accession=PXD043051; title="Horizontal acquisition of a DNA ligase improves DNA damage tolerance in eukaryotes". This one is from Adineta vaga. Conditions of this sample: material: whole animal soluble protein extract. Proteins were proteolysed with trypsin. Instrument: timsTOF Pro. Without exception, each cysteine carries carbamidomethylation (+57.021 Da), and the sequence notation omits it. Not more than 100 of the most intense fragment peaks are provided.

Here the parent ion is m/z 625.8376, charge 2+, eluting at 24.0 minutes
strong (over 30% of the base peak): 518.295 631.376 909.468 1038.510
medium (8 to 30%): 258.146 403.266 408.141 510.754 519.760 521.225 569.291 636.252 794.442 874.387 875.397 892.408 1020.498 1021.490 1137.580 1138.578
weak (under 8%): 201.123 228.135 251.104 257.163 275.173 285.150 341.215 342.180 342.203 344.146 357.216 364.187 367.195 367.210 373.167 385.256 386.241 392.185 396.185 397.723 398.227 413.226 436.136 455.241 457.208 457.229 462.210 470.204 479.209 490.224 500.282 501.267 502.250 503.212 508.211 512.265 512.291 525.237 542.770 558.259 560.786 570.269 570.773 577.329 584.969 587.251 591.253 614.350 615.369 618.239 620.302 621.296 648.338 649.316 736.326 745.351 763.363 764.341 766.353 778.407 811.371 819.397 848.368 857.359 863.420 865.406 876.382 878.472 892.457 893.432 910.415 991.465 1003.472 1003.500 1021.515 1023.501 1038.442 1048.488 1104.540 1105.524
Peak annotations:
257.16,y2-H2O
258.15,y2-NH3
275.17,y2
342.20,b3
344.15,int VED
357.22,int IDK
385.26,y3-H2O
386.24,y3-NH3
397.72,y6++
403.27,y3
408.14,int EDY
455.24,y7++
457.23,b4
500.28,y4-H2O
501.27,y4-NH3
510.75,y8-H2O++
518.30,y4
519.76,y8++
521.23,int EDYI
560.79,y9-NH3++
569.29,y9++
614.35,y5-NH3
620.30,b5
631.38,y5
794.44,y6
909.47,y7
1020.50,y8-H2O
1021.49,y8-NH3
1038.51,y8
1104.54,b9
1137.58,y9
Interpretation: IVEDYIDKQK
Posterior probability: 0.99
Formula: C56H91N13O19 | Calculated mass: 1249.6554 Da | Error: +4.2 ppm | Intensity explained: 61% | Bond coverage: 9 of 9 | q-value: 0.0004